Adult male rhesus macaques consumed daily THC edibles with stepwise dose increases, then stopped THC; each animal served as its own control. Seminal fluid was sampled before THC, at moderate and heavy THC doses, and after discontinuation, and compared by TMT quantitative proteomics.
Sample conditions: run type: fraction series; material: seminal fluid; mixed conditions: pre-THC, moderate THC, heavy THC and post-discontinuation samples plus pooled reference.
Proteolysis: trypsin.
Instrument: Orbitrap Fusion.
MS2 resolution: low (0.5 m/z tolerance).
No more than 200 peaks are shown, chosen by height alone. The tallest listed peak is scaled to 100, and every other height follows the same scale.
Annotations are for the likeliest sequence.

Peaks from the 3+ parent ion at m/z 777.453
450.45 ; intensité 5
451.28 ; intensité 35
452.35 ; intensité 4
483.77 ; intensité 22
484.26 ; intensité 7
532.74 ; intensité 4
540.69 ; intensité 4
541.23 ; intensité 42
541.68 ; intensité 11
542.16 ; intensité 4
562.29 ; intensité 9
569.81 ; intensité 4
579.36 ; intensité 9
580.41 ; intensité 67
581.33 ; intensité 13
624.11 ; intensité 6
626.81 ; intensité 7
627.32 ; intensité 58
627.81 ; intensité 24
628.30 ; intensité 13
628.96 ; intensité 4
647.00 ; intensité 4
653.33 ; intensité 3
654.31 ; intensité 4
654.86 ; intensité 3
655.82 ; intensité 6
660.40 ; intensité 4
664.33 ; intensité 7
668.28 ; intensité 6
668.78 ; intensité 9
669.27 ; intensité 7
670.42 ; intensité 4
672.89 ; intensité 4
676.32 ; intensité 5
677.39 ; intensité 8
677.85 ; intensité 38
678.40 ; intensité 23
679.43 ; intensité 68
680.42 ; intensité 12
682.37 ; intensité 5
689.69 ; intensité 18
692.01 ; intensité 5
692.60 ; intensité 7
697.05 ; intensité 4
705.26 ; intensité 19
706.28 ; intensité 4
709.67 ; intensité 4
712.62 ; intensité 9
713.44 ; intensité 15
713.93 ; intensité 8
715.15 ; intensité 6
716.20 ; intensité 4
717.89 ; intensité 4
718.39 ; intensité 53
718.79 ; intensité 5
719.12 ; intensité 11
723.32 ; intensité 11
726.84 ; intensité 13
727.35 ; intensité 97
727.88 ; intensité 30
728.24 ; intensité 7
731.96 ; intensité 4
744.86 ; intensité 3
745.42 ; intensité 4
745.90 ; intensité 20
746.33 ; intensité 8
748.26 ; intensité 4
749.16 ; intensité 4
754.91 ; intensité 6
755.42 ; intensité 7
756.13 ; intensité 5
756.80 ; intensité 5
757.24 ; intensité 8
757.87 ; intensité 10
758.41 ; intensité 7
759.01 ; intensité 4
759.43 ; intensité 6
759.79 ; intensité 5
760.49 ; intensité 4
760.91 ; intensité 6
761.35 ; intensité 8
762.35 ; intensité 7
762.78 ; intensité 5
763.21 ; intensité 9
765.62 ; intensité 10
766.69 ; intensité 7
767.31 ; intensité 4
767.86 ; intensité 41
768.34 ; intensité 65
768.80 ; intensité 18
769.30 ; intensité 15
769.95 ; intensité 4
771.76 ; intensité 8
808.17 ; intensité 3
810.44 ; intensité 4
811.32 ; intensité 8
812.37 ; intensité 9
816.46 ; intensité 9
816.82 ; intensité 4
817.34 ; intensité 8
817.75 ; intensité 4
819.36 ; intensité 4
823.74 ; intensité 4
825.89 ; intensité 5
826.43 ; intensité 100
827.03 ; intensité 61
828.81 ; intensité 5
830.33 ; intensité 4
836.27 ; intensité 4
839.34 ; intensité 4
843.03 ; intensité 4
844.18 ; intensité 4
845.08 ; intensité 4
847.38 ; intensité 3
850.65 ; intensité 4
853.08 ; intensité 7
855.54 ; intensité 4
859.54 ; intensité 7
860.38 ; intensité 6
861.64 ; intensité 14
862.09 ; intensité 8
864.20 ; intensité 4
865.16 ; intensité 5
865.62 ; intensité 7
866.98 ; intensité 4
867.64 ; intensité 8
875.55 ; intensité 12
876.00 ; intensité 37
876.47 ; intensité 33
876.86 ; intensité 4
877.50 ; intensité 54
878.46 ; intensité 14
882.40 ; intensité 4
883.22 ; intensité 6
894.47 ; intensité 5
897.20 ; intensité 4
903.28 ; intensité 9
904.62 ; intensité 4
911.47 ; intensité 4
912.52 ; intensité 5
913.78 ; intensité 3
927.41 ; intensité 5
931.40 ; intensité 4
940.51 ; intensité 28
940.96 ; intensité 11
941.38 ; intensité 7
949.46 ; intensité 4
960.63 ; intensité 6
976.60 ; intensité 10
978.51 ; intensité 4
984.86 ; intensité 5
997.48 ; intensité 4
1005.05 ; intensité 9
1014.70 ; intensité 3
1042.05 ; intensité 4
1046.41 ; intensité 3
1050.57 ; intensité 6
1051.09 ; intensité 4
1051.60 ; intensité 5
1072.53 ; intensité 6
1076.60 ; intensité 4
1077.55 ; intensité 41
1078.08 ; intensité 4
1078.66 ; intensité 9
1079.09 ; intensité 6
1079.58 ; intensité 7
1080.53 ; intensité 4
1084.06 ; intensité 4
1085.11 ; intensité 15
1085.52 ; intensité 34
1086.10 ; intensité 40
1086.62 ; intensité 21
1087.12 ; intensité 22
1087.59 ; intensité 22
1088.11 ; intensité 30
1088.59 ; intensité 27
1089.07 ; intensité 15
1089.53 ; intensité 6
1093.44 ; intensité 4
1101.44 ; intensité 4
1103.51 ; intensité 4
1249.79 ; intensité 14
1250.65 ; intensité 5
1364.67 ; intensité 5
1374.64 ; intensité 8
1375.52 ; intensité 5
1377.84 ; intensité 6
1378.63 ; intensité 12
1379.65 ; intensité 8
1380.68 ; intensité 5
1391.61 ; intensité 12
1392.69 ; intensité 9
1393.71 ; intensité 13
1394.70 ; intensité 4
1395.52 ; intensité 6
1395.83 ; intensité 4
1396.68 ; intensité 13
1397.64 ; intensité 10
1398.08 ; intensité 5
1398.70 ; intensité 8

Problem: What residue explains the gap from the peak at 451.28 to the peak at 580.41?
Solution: A difference of 129.13 is observed; it matches glutamate (E), residue mass 129.04.

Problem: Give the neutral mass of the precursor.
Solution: 2329.337 Da, where the mass equals 3 times (m/z − 1.00728).

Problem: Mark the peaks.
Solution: 451.28 is y1, 452.35 is y1 isotope, 483.77 is b3^2+, 541.23 is b4^2+, 562.29 is y2-18, 580.41 is y2, 581.33 is y2 isotope, 627.32 is b6^2+, 668.78 is b7-18^2+, 677.85 is b7^2+, 679.43 is y3, 680.42 is y3 isotope, 718.39 is b8-18^2+, 727.35 is b8^2+, 767.86 is b9-18^2+, 826.43 is b10^2+, 876.00 is b11^2+, 877.50 is y5, 878.46 is y5 isotope, 940.51 is b12^2+, 976.60 is y6, 1077.55 is y7, 1249.79 is y9, 1250.65 is y9 isotope

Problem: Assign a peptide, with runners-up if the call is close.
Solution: [TMTpro]-K[TMTpro]NDDGDTVVVVEK[TMTpro] (secure)

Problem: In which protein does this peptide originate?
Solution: Syntaxin-2 (STX2, H9ESG0), residues 13 to 25; the same sequence is also encoded elsewhere (other genes: 1).

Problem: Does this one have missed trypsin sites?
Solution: 1 skipped, after K1.